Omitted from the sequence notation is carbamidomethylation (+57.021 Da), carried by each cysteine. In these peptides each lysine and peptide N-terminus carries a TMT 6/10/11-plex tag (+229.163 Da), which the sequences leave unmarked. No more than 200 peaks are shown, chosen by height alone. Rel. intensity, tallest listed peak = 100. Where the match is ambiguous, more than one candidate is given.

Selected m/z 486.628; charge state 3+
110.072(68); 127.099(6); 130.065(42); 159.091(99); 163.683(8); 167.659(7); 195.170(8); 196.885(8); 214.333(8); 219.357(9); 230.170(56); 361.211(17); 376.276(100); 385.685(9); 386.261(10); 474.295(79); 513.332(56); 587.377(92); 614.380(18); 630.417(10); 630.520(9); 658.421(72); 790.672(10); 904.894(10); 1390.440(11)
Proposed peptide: MLLAWTHK (99%)
Mods: only the fixed ones | Monoisotopic mass: 1456.8630 Da | Explained intensity: 81% | Backbone bonds with an ion: 7 of 7 | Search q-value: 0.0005 | Neutral mass: 1456.862 Da | Stretches of unproven order: none
Matched peaks: y(1) (376.276) | y(2) (513.332) | y(3) (614.380) | b(1) (361.211) | b(2) (474.295) | b(3) (587.377) | b(4) (658.421) | a(4) (630.417) | immonium H (110.072) | immonium W (159.091) | tag ion (230.170)

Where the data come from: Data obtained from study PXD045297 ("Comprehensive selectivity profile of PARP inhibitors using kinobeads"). This sample is of Homo sapiens origin. Experimental condition: material: lysate mix of HEK293, K-562, HepG2 cells and placenta; method: kinobeads pull-down, TMT labelled. The peptides result from digestion with trypsin.